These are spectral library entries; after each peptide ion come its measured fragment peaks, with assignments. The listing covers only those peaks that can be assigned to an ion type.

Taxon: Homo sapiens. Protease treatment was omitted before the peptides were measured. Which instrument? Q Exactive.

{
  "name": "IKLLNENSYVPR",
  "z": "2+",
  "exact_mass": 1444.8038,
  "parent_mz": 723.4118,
  "peaks": [[136.076,2,"imm. Y"],[224.176,1,"b2-H2O"],[225.161,1,"b2-NH3"],[242.186,14,"b2"],[255.145,2,"y2-NH3"],[272.172,11,"y2"],[337.261,3,"b3-H2O"],[355.269,17,"b3"],[371.241,3,"y3"],[468.353,3,"b4"],[534.305,3,"y4"],[621.334,5,"y5"],[658.353,2,"y11-NH3++"],[714.407,2,"prec-H2O++"],[735.376,13,"y6"],[825.484,1,"b7"],[864.416,16,"y7"],[961.435,2,"y8-NH3"],[978.462,60,"y8"],[1073.536,2,"y9-H2O"],[1074.524,3,"y9-NH3"],[1075.576,2,"b9"],[1091.548,62,"y9"],[1174.646,4,"b10"],[1187.603,3,"y10-NH3"],[1204.627,100,"y10"],[1332.728,35,"y11"]]
}
Match confidence: high, 99%

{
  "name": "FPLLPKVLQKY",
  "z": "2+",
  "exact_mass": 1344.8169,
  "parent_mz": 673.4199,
  "peaks": [[120.079,15,"imm. F"],[136.076,5,"imm. Y"],[182.082,3,"y1"],[183.149,9,"int(PL-CO)"],[211.144,20,"int(PL)"],[217.133,14,"a2"],[226.156,4,"int(PK)"],[242.150,3,"int(LQ)"],[245.129,19,"b2"],[310.176,16,"y2"],[324.229,26,"int(PLL)"],[340.204,3,"b3-H2O"],[358.213,31,"b3"],[421.209,4,"y3-NH3"],[443.302,15,"a4"],[471.297,20,"b4"],[494.814,4,"y8++"],[551.317,4,"y4"],[566.367,12,"int(PKVLQ)"],[650.387,4,"y5"],[694.459,37,"int(PKVLQK)"],[795.514,3,"b7"],[858.512,5,"y7-NH3"],[875.535,100,"y7"],[908.597,5,"b8"],[988.618,22,"y8"],[1036.658,17,"b9"],[1101.706,27,"y9"],[1164.751,10,"b10"],[1198.756,31,"y10"],[1345.819,44,"prec"]]
}
Match confidence: high, 99%

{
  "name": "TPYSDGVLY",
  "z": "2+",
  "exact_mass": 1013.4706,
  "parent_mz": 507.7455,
  "peaks": [[136.076,79,"imm. Y"],[171.113,5,"a2"],[182.081,100,"y1"],[199.108,5,"b2"],[233.128,13,"int(PY-CO)"],[261.123,14,"int(PY)"],[272.123,4,"int(DGV)"],[295.165,26,"y2"],[330.144,4,"int(PYS-H2O)"],[344.161,4,"b3-H2O"],[348.154,13,"int(PYS)"],[359.155,4,"int(SDGV)"],[362.171,8,"b3"],[449.202,6,"b4"],[463.182,36,"int(PYSD)"],[520.203,8,"int(PYSDG)"],[546.220,5,"b5-H2O"],[564.229,14,"b5"],[593.257,3,"a6"],[603.241,27,"b6-H2O"],[619.272,22,"int(PYSDGV)"],[621.252,44,"b6"],[692.324,81,"a7"],[702.309,45,"b7-H2O"],[720.318,57,"b7"],[815.395,6,"b8-H2O"],[833.403,6,"b8"]]
}
Match confidence: high, 99%